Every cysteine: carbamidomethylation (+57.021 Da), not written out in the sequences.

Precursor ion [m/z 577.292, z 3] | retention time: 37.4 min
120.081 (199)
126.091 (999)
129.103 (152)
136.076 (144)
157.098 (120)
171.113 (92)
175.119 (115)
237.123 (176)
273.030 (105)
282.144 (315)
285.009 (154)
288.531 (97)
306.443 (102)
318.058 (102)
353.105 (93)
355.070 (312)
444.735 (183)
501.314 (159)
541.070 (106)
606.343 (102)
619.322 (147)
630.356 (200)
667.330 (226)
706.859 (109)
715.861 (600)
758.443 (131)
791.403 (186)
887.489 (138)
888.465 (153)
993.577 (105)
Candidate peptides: {"EK[+42.0106]PSTEEEKEVGGLR": 0.80, "[+42.0106]-EKPSTEEEKEVGGLR": 0.15}
Annotation under the best match:
120.081 (199) none
126.091 (999) imm(K(ac)-NH3)
129.103 (152) none
136.076 (144) none
157.098 (120) none
171.113 (92) none
175.119 (115) y1
237.123 (176) none
273.030 (105) none
282.144 (315) b2-H2O
285.009 (154) none
288.531 (97) none
306.443 (102) none
318.058 (102) none
353.105 (93) none
355.070 (312) none
444.735 (183) none
501.314 (159) y5
541.070 (106) none
606.343 (102) none
619.322 (147) none
630.356 (200) y6
667.330 (226) y12²⁺
706.859 (109) y13-H2O²⁺
715.861 (600) y13²⁺
758.443 (131) y7
791.403 (186) none
887.489 (138) y8
888.465 (153) none
993.577 (105) none

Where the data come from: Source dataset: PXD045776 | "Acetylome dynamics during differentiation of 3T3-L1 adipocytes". The sample was sourced from Mus musculus. The sample: strain: 3T3-L1; material: differentiating adipocyte cells; extract: acetyl-lysine peptide immunoaffinity enrichment. Proteins were proteolysed with trypsin. The spectra were recorded on Q Exactive HF.